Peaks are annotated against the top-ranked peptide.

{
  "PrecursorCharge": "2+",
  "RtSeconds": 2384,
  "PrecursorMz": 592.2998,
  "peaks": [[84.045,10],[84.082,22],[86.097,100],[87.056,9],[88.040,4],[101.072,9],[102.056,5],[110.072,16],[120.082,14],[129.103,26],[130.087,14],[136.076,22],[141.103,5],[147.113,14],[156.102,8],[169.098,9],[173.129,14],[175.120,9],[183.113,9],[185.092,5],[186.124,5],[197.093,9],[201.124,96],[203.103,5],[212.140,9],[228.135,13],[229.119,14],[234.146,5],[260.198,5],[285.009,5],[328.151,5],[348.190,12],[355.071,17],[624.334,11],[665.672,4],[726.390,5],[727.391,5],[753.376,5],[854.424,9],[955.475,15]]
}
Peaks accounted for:
- y1 +K, 147.113
- y2 +S, 234.146
- y3 +N, 348.190
- y5 +YL, 624.334
- y6 +E, 753.376
- y7 +T, 854.424
- y8 +T, 955.475
- b2 +DI, 229.119
- y1-H2O, 129.103
- y1-NH3, 130.087
- a1, 88.040
- a2, 201.124
- TT-H2O internal, 185.092
- TT internal, 203.103
- LN internal, 228.135
- E-H2O immonium, 84.045
- K-NH3 immonium, 84.082
- L/I immonium, 86.097
- N immonium, 87.056
- E immonium, 102.056
- Y immonium, 136.076
Plausible peptides:
1. DITTEYLNSK | 99%
Modifications: none
Calculated mass: 1182.5768 Da
Precursor error: +6.9 ppm
Bonds covered: 7 of 9
From protein: Guanine nucleotide-binding protein alpha-12 subunit (gpaL, Q54VG1)
Protein positions: 8-17
Precursor neutral mass: 1182.585 Da
Residues the ladder does not order: D1-I2, Y6-L7

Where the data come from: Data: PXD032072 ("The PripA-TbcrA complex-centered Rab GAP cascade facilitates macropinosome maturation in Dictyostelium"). Biological source: Dictyostelium discoideum. Protein cleavage by trypsin. Instrument and fragmentation method: Q Exactive, HCD.